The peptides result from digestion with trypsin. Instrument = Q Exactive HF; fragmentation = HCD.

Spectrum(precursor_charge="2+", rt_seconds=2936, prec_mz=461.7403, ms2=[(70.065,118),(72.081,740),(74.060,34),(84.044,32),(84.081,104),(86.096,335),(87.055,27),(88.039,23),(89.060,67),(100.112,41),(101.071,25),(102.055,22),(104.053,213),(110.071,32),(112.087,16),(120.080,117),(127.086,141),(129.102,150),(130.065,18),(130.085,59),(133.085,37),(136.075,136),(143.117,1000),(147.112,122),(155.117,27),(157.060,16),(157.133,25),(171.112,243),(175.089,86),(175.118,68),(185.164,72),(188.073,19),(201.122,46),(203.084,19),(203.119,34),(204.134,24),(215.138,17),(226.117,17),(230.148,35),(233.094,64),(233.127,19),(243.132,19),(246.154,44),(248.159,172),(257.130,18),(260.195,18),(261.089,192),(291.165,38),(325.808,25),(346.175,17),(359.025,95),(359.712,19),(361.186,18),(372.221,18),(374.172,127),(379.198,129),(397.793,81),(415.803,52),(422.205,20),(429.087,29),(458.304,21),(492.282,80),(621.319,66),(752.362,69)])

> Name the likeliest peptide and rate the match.
1. AVMEIMTK | very high, 99%

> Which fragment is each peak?
147.112,y1
248.159,y2
379.198,y3
492.282,y4
621.319,y5
752.362,y6
171.112,b2
129.102,y1-H2O
130.085,y1-NH3
230.148,y2-H2O
361.186,y3-H2O
143.117,a2
215.138,int(EI-CO)
233.094,int(MT)
243.132,int(EI)
261.089,int(ME)
346.175,int(IMT)
374.172,int(MEI)
72.081,immonium V
74.060,immonium T
84.044,immonium E-H2O
84.081,immonium K-NH3
86.096,immonium L/I
102.055,immonium E
104.053,immonium M

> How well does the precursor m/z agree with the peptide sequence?
The m/z should be 461.7405 in theory, so the error is -0.3 ppm.

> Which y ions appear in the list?
y1, y2, y3, y4, y5 and y6.

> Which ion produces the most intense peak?
The peak at m/z 143.117 belongs to a2, i.e. the first 2 residues (AV), charge 1+, minus CO.

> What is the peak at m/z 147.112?
The ion y1 gives the peak at m/z 147.112; it corresponds to the last residue (K), charge 1+.